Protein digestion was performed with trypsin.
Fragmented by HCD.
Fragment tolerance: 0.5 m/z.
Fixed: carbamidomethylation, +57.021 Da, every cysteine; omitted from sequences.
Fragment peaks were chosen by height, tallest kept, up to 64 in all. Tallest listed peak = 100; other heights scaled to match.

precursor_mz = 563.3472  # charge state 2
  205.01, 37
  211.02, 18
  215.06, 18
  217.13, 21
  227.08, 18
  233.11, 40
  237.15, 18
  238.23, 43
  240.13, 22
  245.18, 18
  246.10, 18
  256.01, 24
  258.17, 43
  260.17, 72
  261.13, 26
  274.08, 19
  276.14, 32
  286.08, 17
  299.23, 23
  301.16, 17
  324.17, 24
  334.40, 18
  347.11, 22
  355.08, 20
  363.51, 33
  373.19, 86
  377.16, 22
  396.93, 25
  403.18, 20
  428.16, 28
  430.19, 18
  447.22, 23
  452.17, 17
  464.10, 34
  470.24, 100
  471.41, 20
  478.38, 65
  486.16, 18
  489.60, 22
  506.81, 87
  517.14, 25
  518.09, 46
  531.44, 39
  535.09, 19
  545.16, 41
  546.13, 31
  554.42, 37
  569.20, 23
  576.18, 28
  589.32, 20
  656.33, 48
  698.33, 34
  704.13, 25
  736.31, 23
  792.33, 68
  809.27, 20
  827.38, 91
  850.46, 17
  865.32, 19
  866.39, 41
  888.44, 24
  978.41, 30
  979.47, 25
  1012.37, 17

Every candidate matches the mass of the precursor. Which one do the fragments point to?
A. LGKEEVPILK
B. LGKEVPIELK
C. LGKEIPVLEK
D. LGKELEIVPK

Chosen: A (LGKEEVPILK). Matched b and y ions per candidate: 15 for A, 10 for B, 10 for C and 8 for D.

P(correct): 99%
Ion assignments: y2 260.17; b3 299.23; y3 373.19; b4 428.16; y4-H2O 452.17; y4 470.24; y4+i 471.41; y8²⁺ 478.38; y9²⁺ 506.81; precursor-H2O²⁺ 554.42; y5 569.20; b6 656.33; y6 698.33; b7-NH3 736.31; y7 827.38; b8 866.39; y9 1012.37